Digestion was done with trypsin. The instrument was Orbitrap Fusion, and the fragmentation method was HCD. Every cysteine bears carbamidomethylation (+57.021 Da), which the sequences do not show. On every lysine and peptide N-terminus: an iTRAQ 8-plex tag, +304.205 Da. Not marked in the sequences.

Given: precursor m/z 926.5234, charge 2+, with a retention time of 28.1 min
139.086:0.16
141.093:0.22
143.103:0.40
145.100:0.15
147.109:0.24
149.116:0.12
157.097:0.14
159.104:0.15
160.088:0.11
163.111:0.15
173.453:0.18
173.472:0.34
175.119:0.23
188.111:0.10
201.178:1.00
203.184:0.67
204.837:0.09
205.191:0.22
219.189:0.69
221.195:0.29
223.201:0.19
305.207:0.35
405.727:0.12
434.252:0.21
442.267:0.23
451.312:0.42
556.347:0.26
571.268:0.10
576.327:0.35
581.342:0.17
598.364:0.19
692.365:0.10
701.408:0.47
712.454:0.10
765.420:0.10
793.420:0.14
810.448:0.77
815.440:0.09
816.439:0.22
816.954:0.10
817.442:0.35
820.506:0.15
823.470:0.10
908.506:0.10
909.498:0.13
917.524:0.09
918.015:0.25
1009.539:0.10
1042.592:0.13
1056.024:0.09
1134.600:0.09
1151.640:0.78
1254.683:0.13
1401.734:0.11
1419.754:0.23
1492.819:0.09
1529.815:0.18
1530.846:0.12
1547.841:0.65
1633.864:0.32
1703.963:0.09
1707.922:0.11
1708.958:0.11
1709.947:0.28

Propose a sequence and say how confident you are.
{"HRPDLIDYSK": "99%"}

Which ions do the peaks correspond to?
- b1+, 442.267
- y1+, 451.312
- b7++, 576.327
- b2-NH3+, 581.342
- b2+, 598.364
- b9-H2O++, 692.365
- y3+, 701.408
- b4-NH3+, 793.420
- b4+, 810.448
- y4+, 816.439
- precursor-H2O++, 917.524
- precursor-NH3++, 918.015
- y6+, 1042.592
- b7-NH3+, 1134.600
- b7+, 1151.640
- y8+, 1254.683
- b9+, 1401.734

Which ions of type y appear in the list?
y1, y3, y4, y6 and y8.

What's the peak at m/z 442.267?
m/z 442.267 is assigned as b1+, that is, the first residue (H), charge 1+.

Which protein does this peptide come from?
Actinin alpha 2 (ACTN2, A0A8D1QD64), residues 193 to 202.

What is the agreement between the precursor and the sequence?
With a calculated m/z of 926.5305, the error comes to -7.6 ppm.